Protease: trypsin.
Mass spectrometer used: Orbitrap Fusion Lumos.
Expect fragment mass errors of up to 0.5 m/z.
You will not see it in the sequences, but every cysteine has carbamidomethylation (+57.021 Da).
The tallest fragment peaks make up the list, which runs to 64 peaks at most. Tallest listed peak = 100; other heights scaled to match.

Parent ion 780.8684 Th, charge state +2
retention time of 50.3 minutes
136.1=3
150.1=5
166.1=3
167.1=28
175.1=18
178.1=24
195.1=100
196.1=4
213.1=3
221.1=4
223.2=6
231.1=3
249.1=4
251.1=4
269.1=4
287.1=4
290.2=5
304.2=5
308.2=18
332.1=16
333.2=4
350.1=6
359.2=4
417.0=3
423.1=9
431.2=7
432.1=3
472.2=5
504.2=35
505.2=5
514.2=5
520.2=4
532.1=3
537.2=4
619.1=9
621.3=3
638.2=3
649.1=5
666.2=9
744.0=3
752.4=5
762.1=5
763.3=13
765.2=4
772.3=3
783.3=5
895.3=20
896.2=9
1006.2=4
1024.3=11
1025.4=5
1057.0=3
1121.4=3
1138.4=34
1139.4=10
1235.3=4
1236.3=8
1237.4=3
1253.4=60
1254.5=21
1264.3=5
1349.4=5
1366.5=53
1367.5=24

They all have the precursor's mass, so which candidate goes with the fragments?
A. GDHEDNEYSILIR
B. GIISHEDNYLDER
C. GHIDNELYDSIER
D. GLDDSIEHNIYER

The answer is C, GHIDNELYDSIER. Number of matched b and y ions: 4 for A, 4 for B, 19 for C and 5 for D.

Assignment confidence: almost certain, 99%
Assignments:
| m/z | ion |
|---|---|
| 136.1 | Imm-Y |
| 167.1 | a2+ |
| 175.1 | y1+ |
| 195.1 | b2+ |
| 287.1 | y2-NH3+ |
| 290.2 | b3-H2O+ |
| 304.2 | y2+ |
| 308.2 | b3+ |
| 417.0 | y3+ |
| 423.1 | b4+ |
| 504.2 | y4+ |
| 505.2 | y4+ iso1 |
| 520.2 | b5-NH3+ |
| 537.2 | b5+ |
| 619.1 | y5+ |
| 638.2 | a6+ |
| 649.1 | b6-NH3+ |
| 666.2 | b6+ |
| 752.4 | y12++ |
| 762.1 | b7-NH3+ |
| 765.2 | y6-NH3+ |
| 895.3 | y7+ |
| 896.2 | y7+ iso1 |
| 1006.2 | y8-H2O+ |
| 1024.3 | y8+ |
| 1025.4 | y8+ iso1 |
| 1121.4 | y9-NH3+ |
| 1138.4 | y9+ |
| 1139.4 | y9+ iso1 |
| 1236.3 | y10-NH3+ |
| 1237.4 | y10-NH3+ iso1 |
| 1253.4 | y10+ |
| 1254.5 | y10+ iso1 |
| 1349.4 | y11-NH3+ |
| 1366.5 | y11+ |
| 1367.5 | y11+ iso1 |